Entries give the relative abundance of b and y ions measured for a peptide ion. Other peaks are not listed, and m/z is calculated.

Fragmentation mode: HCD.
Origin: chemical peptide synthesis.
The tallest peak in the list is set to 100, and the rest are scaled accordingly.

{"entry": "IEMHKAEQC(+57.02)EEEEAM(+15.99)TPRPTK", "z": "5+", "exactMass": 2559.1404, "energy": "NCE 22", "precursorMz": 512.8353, "mz_values": [147.113, 243.134, 306.501, 349.515, 350.211, 376.504, 392.529, 419.518, 423.729, 459.247, 462.532, 484.237, 505.547, 523.769, 564.252, 572.240, 588.290, 598.367, 628.774, 652.811, 693.295, 757.816], "intensity_values": [5, 8, 2, 2, 9, 3, 5, 24, 11, 61, 18, 12, 5, 100, 27, 4, 86, 7, 56, 36, 50, 16], "ion": ["y1", "b2", "y8+++", "y9+++", "y6++", "b9+++", "y10+++", "b10+++", "y7++", "y8++", "b11+++", "b8++", "b12+++", "y9++", "b9++", "b14+++", "y10++", "y5", "b10++", "y11++", "b11++", "b12++"]}

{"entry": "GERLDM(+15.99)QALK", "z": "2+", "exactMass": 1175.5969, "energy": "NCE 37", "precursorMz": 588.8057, "mz_values": [147.113, 187.071, 260.197, 286.145, 331.234, 343.172, 359.663, 423.692, 456.257, 459.211, 459.293, 495.774, 571.283, 606.328, 718.319, 721.355, 834.439, 846.377, 917.415, 1030.499], "intensity_values": [100, 11, 46, 2, 17, 16, 25, 18, 6, 8, 3, 2, 75, 5, 31, 3, 3, 35, 41, 11], "ion": ["y1", "b2", "y2", "b5++", "y3", "b3", "b6++", "b7++", "b4", "b8++", "y4", "y8++", "b5", "y5", "b6", "y6", "y7", "b7", "b8", "b9"]}

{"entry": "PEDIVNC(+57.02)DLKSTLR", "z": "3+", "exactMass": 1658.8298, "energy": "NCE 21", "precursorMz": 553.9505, "mz_values": [175.119, 227.103, 342.130, 359.235, 455.214, 476.283, 496.763, 553.785, 554.282, 603.319, 659.861, 717.375, 781.896, 943.383], "intensity_values": [1, 2, 1, 1, 1, 1, 1, 17, 100, 2, 1, 6, 3, 1], "ion": ["y1", "b2", "b3", "y6++", "b4", "y4", "y8++", "y9++", "b5", "y10++", "y11++", "y12++", "y13++", "b8"]}

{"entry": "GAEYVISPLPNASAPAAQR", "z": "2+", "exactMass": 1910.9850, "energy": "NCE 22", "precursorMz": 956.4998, "mz_values": [175.119, 258.108, 303.178, 374.215, 421.172, 491.757, 520.240, 542.305, 596.825, 613.342, 633.324, 640.341, 696.883, 700.374, 720.356, 746.418, 771.411, 817.409, 827.949, 930.493, 982.506, 1095.591, 1192.643, 1212.626, 1279.675, 1299.658, 1370.695, 1392.759, 1491.828, 1538.785, 1737.881], "intensity_values": [3, 4, 4, 3, 10, 2, 42, 22, 5, 6, 36, 15, 10, 5, 40, 8, 3, 3, 7, 20, 42, 4, 100, 4, 83, 3, 12, 37, 4, 1, 2], "ion": ["y1", "b3", "y2", "y3", "b4", "y10++", "b5", "y5", "y12++", "y6", "b6", "y13++", "y14++", "y7", "b7", "y15++", "y8", "b8", "y16++", "b9", "y10", "y11", "y12", "b12", "y13", "b13", "b14", "y14", "y15", "b16", "b18"]}

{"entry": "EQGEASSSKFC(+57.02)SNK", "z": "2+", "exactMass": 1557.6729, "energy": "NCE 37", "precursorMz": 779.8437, "mz_values": [147.113, 258.108, 261.156, 315.130, 348.188, 508.218, 522.743, 558.261, 651.293, 655.287, 715.322, 783.382, 870.414, 957.446, 1044.478, 1115.515, 1244.558, 1301.579], "intensity_values": [16, 88, 42, 36, 34, 86, 11, 9, 24, 94, 9, 50, 53, 82, 99, 100, 9, 82], "ion": ["y1", "b2", "y2", "b3", "y3", "y4", "y9++", "y10++", "y12++", "y5", "y13++", "y6", "y7", "y8", "y9", "y10", "y11", "y12"]}

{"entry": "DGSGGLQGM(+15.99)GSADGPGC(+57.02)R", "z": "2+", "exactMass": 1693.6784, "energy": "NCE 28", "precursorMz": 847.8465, "mz_values": [173.056, 175.119, 260.088, 317.109, 335.150, 374.131, 392.171, 487.215, 489.224, 540.714, 546.245, 604.743, 615.273, 661.272, 661.285, 672.295, 689.796, 718.306, 732.309, 761.822, 790.333, 819.330, 819.341, 876.352, 876.363, 963.384, 1023.398, 1034.421, 1080.420, 1149.448, 1206.469, 1208.478, 1321.562, 1360.543, 1378.584, 1435.605, 1520.574], "intensity_values": [1, 9, 2, 2, 5, 14, 4, 24, 24, 1, 76, 15, 26, 40, 40, 8, 11, 18, 26, 13, 5, 26, 26, 59, 59, 5, 17, 4, 100, 11, 3, 36, 3, 1, 2, 1, 1], "ion": ["b2", "y1", "b3", "b4", "y2", "b5", "y3", "b6", "y4", "y11++", "y5", "y12++", "b7", "y6", "y13++", "b8", "y14++", "y15++", "y7", "y16++", "y17++", "b9", "y8", "b10", "y9", "b11", "y10", "b12", "y11", "b13", "b14", "y12", "y13", "b16", "y14", "y15", "b17"]}

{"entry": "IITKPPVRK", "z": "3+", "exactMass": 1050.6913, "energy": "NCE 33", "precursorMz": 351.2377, "mz_values": [147.113, 227.175, 250.171, 298.698, 303.214, 362.745, 402.282, 413.269, 469.811, 499.335, 596.388, 724.483, 825.531], "intensity_values": [2, 1, 2, 29, 2, 3, 1, 2, 1, 28, 100, 8, 5], "ion": ["y1", "b2", "y4++", "y5++", "y2", "y6++", "y3", "y7++", "y8++", "y4", "y5", "y6", "y7"]}

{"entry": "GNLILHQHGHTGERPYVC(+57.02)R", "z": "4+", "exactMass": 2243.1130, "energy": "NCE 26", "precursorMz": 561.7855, "mz_values": [172.072, 175.119, 285.156, 346.171, 398.240, 425.540, 444.547, 485.764, 490.234, 511.324, 517.603, 518.753, 532.920, 554.294, 569.277, 578.606, 616.301, 637.807, 648.383, 653.995, 666.317, 690.674, 691.690, 694.334, 734.847, 798.876, 913.500], "intensity_values": [21, 2, 26, 2, 11, 5, 3, 2, 5, 3, 3, 3, 7, 4, 9, 58, 100, 4, 2, 97, 14, 2, 39, 3, 9, 9, 2], "ion": ["b2", "y1", "b3", "y8+++", "b4", "y10+++", "y11+++", "b9++", "y12+++", "b5", "b14+++", "y8++", "y13+++", "b10++", "y9++", "y14+++", "y15+++", "y10++", "b6", "y16+++", "y11++", "b18+++", "y17+++", "y5", "y12++", "y13++", "b8"]}

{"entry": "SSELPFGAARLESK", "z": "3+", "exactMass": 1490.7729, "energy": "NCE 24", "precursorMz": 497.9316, "mz_values": [147.113, 175.071, 234.145, 304.114, 352.208, 363.187, 387.727, 416.238, 417.198, 476.271, 489.772, 514.251, 538.298, 594.840, 632.373, 659.362, 702.878, 774.447, 831.468, 978.537, 1075.589], "intensity_values": [1, 10, 5, 13, 1, 1, 1, 1, 4, 1, 3, 1, 100, 26, 1, 31, 6, 1, 3, 2, 1], "ion": ["y1", "b2", "y2", "b3", "y6++", "y3", "y7++", "y8++", "b4", "y4", "y9++", "b5", "y10++", "y11++", "y5", "y12++", "y13++", "y7", "y8", "y9", "y10"]}

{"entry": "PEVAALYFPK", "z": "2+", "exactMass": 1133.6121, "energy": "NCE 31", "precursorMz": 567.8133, "mz_values": [147.113, 227.103, 244.166, 326.171, 391.234, 397.208, 454.766, 468.245, 554.297, 581.329, 667.381, 738.419, 744.393, 809.456, 891.461, 908.524, 1037.567], "intensity_values": [6, 100, 59, 34, 21, 11, 1, 8, 10, 7, 9, 17, 6, 34, 2, 44, 20], "ion": ["y1", "b2", "y2", "b3", "y3", "b4", "y8++", "b5", "y4", "b6", "y5", "y6", "b7", "y7", "b8", "y8", "y9"]}

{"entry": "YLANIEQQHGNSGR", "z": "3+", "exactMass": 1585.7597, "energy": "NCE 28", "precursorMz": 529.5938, "mz_values": [175.119, 232.140, 277.155, 314.152, 319.172, 348.192, 433.215, 442.210, 462.235, 490.237, 506.731, 563.273, 620.295, 627.296, 655.813, 704.361, 712.355, 755.354, 883.413, 1012.456, 1125.540], "intensity_values": [1, 1, 15, 1, 1, 2, 2, 1, 1, 7, 13, 13, 22, 8, 100, 1, 15, 4, 5, 5, 1], "ion": ["y1", "y2", "b2", "y6++", "y3", "b3", "y4", "y8++", "b4", "y5", "y9++", "y10++", "y11++", "y6", "y12++", "b6", "y13++", "y7", "y8", "y9", "y10"]}

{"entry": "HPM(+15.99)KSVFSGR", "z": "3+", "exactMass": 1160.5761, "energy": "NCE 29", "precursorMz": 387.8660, "mz_values": [175.119, 232.140, 233.624, 235.119, 299.144, 319.172, 390.722, 464.239, 466.241, 510.249, 512.766, 565.309, 652.341, 780.436], "intensity_values": [14, 7, 5, 15, 3, 50, 4, 6, 100, 3, 16, 23, 27, 17], "ion": ["y1", "y2", "y4++", "b2", "b5++", "y3", "y7++", "y8++", "y4", "b4", "y9++", "y5", "y6", "y7"]}